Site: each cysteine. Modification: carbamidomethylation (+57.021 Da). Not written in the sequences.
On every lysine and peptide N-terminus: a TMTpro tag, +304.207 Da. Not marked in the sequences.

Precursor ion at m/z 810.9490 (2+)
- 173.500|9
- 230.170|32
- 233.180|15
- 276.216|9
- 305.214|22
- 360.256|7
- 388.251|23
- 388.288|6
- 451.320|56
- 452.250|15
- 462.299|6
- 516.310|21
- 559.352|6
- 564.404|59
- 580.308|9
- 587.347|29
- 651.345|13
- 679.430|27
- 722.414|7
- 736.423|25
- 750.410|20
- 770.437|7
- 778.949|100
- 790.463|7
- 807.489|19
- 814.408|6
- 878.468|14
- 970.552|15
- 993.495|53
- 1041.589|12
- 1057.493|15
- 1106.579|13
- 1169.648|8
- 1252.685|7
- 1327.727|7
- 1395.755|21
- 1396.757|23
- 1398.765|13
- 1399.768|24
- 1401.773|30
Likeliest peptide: M[Oxidation]QAYQDIK
Probability: 0.99
Runners-up: none
Precursor mass error: -0.2 ppm | Intensity explained: 66% | Bonds covered: 7 of 7 | Order not shown by the fragments: none
Identified fragments:
m/z 305.21: whole tag
m/z 451.32: y1+
m/z 452.25: b1+
m/z 516.31: b2-CH4SO+
m/z 564.40: y2+
m/z 580.31: b2+
m/z 587.35: b3-CH4SO+
m/z 651.35: b3+
m/z 679.43: y3+
m/z 750.41: b4-CH4SO+
m/z 778.95: precursor-CH4SO++
m/z 790.46: y4-NH3+
m/z 807.49: y4+
m/z 814.41: b4+
m/z 878.47: b5-CH4SO+
m/z 970.55: y5+
m/z 993.50: b6-CH4SO+
m/z 1041.59: y6+
m/z 1057.49: b6+
m/z 1106.58: b7-CH4SO+
m/z 1169.65: y7+

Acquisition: Sample from Rattus norvegicus. Digestion protease: trypsin. Instrument and fragmentation method: Orbitrap Fusion, HCD.